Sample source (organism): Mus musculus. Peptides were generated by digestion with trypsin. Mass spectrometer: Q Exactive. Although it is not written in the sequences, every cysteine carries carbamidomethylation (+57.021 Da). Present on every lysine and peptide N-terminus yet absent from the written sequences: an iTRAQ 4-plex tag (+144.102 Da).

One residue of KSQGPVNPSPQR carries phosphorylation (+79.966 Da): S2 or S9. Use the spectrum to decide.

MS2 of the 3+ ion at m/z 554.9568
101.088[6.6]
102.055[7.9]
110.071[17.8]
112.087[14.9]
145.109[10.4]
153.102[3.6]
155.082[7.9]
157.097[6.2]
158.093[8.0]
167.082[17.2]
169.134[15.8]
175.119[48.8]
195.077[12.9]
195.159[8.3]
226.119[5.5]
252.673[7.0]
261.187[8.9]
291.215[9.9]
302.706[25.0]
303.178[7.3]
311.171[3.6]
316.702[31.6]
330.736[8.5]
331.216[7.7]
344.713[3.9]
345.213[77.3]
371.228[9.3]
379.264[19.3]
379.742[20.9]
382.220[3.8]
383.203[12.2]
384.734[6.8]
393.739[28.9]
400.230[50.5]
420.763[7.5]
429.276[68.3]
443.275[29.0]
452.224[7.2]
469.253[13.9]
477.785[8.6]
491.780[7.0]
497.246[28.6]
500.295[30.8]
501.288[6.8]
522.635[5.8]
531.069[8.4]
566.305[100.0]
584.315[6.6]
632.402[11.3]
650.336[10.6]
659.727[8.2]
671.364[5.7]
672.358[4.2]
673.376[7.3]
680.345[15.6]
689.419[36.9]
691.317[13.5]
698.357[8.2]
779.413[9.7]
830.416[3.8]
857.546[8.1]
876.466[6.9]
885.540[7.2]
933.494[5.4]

Modification at S9 explains b3 2+ at 316.702, b4 2+ at 345.213 and b4 at 689.419; modification at S2 does not. The peptide is KSQGPVNPS(+79.97)PQR; the site is S9.

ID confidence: near certain, 99%
Identified fragments:
| m/z | ion |
|---|---|
| 112.087 | imm. R-NH3 |
| 145.109 | cleaved tag |
| 155.082 | int. GP |
| 158.093 | y1-NH3 |
| 175.119 | y1 |
| 226.119 | int. PQ |
| 252.673 | b2 2+ |
| 303.178 | y2 |
| 311.171 | int. PVN |
| 316.702 | b3 2+ |
| 345.213 | b4 2+ |
| 382.220 | y3-H2O |
| 383.203 | y3-NH3 |
| 384.734 | b5-H2O 2+ |
| 393.739 | b5 2+ |
| 400.230 | y3 |
| 443.275 | b6 2+ |
| 469.253 | y4-H3PO4 |
| 491.780 | b7-NH3 2+ |
| 500.295 | b7 2+ |
| 566.305 | y5-H3PO4 |
| 632.402 | b3 |
| 680.345 | y6-H3PO4 |
| 689.419 | b4 |
| 779.413 | y7-H3PO4 |
| 857.546 | a6 |
| 876.466 | y8-H3PO4 |
| 885.540 | b6 |
| 933.494 | y9-H3PO4 |